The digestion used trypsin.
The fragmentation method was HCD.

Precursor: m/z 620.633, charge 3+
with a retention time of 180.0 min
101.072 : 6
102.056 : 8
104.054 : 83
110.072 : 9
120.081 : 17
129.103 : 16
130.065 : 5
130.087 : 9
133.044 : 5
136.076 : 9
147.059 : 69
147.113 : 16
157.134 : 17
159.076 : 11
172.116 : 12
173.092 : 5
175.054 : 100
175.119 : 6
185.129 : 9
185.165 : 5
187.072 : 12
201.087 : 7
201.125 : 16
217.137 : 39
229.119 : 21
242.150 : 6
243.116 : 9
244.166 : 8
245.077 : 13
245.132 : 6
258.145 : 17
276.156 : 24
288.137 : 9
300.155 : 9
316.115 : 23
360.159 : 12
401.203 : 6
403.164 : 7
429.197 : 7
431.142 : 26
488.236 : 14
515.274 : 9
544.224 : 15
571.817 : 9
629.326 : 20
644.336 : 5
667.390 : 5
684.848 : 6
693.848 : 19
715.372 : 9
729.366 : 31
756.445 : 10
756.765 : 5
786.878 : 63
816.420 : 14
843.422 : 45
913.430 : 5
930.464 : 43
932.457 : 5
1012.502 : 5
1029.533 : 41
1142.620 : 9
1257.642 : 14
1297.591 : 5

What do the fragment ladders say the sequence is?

The neutral mass calculated from the precursor m/z 620.633 and charge 3+ is 1858.877 Da.

y-ion ladder, read starting at the C-terminus, from H2O plus a proton (19.018):
y1 147.113: +128.095 = K
y2 276.156: +129.043 = E
y4 488.236: +212.080 = maybe D + P; order not shown
y5 644.336: +156.100 = R
y6 715.372: +71.036 = A
y7 816.420: +101.048 = T
y8 930.464: +114.044 = N
y9 1029.533: +99.069 = V
y10 1142.620: +113.087 = L/I
y11 1257.642: +115.022 = D
Gap from the last y ion to MH+: 602.24 = an unassigned stretch

b series read N-terminus first; origin at a proton (1.007):
b? 175.054: +174.047 = perhaps S + S
b? 288.137: +113.083 = L/I
b? 403.164: +115.027 = D

The complement of y 1257.642 lies 200.09 from b 403.164: maybe A + E; order not shown

Combined: [174.047 Da]LD[200.09 Da]DLVNTAR[212.080 Da]EK. These steps give only the mass of each gap. Leu and Ile weigh the same, so both are written L.

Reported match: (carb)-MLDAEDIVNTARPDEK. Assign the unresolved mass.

(carb)-M accounts for the 174.047 gap (calc. 174.046).
AE accounts for the 200.09 gap (calc. 200.080).
PD accounts for the 212.080 gap (calc. 212.080).
Peptide mass: 1858.873 Da (calculated).

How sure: 0.99
Identified fragments: 102.06 [imm E]; 104.05 [imm M]; 129.10 [y1-H2O]; 130.09 [y1-NH3]; 147.06 [a1]; 147.11 [y1]; 159.08 [int(DA-CO)]; 173.09 [int(TA)]; 175.05 [b1]; 187.07 [int(DA)]; 201.09 [int(AE)]; 201.13 [int(LD-CO)]; 229.12 [int(LD)]; 245.08 [int(ED)]; 258.15 [y2-H2O]; 276.16 [y2]; 288.14 [b2]; 300.16 [int(LDA)]; 316.12 [int(DAE)]; 403.16 [b3]; 429.20 [int(LDAE)]; 431.14 [int(DAED)]; 488.24 [y4]; 515.27 [y9²⁺]; 571.82 [y10²⁺]; 629.33 [y11²⁺]; 644.34 [y5]; 684.85 [y12-H2O²⁺]; 693.85 [y12²⁺]; 715.37 [y6]; 729.37 [y13²⁺]; 786.88 [y14²⁺]; 816.42 [y7]; 843.42 [y15²⁺]; 913.43 [y8-NH3]; 930.46 [y8]; 1012.50 [y9-NH3]; 1029.53 [y9]; 1142.62 [y10]; 1257.64 [y11]